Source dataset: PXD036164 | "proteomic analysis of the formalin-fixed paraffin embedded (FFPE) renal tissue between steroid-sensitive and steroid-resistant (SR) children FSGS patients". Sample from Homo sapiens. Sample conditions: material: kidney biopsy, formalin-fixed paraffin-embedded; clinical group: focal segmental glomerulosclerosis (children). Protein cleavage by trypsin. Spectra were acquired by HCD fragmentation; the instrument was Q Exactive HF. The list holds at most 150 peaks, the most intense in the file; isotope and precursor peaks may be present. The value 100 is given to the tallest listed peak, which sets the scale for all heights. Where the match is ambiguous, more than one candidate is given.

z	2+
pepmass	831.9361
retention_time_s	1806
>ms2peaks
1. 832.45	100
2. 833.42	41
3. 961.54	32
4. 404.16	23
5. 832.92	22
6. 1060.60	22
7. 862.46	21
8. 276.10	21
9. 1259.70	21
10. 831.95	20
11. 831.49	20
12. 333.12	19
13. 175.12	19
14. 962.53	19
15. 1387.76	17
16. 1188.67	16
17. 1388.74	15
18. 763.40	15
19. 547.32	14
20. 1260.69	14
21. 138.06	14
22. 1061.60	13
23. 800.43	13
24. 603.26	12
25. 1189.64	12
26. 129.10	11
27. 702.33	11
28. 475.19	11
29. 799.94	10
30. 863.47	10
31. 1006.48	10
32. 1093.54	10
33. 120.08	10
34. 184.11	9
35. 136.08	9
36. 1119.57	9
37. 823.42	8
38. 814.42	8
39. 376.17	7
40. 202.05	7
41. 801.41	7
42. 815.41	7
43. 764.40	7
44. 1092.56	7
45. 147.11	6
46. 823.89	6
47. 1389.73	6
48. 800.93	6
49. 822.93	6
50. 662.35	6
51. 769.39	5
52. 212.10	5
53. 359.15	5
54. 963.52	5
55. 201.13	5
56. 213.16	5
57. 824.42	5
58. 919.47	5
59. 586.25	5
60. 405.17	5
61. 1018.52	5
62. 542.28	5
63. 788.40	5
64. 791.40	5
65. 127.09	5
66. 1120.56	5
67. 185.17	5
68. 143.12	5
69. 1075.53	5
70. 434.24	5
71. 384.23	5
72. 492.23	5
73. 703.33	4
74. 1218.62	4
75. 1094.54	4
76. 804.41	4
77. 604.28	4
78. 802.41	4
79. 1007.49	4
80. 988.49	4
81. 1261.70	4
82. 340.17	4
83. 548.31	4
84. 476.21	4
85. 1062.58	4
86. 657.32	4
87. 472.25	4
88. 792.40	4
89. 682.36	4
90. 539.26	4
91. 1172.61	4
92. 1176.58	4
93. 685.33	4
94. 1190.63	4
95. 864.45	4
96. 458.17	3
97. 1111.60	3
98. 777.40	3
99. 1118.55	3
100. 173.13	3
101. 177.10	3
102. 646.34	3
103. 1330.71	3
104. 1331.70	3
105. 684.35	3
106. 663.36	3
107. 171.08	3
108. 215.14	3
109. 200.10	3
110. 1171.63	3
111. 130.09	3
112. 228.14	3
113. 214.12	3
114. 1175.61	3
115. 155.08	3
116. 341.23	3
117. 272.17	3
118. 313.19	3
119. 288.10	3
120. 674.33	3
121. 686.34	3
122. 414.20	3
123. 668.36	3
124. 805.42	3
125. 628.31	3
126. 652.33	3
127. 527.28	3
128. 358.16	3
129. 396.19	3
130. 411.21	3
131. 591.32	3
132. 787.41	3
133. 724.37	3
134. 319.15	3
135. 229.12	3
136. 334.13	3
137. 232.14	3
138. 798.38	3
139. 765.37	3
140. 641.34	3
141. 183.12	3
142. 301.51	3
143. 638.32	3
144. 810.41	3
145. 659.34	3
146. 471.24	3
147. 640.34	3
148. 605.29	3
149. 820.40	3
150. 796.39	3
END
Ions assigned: 173.13 -> internal VT-CO, 175.12 -> y1, 183.12 -> internal VT-H2O, 200.10 -> internal AQ, 201.13 -> internal VT, 212.10 -> b2-CH4SO, 228.14 -> internal QV, 276.10 -> b2, 333.12 -> b3, 334.13 -> b3 iso1, 376.17 -> a4, 404.16 -> b4, 405.17 -> b4 iso1, 434.24 -> y4, 475.19 -> b5, 547.32 -> y5, 603.26 -> b6, 638.32 -> b7-CH4SO, 662.35 -> y6, 663.36 -> y6 iso1, 674.33 -> a7, 702.33 -> b7, 703.33 -> b7 iso1, 763.40 -> y7, 764.40 -> y7 iso1, 822.93 -> prec-H2O++, 823.42 -> prec-NH3++, 862.46 -> y8, 863.47 -> y8 iso1, 961.54 -> y9, 1060.60 -> y10, 1061.60 -> y10 iso1, 1171.63 -> y11-NH3, 1188.67 -> y11, 1259.70 -> y12, 1260.69 -> y12 iso1, 1261.70 -> y12 iso2, 1387.76 -> y14
Plausible peptides:
- (cam)-AM(ox)GAAQVVVTDLSATR: fairly high, 90%
Modified residues: carbamidomethylation on the N-terminus and oxidation on M2; Bond coverage: 12 of 15; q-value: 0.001; From protein: Sorbitol dehydrogenase (SORD, Q00796); Measured neutral mass: 1661.858 Da; Stretches of unproven order: A1-M2, S13-T15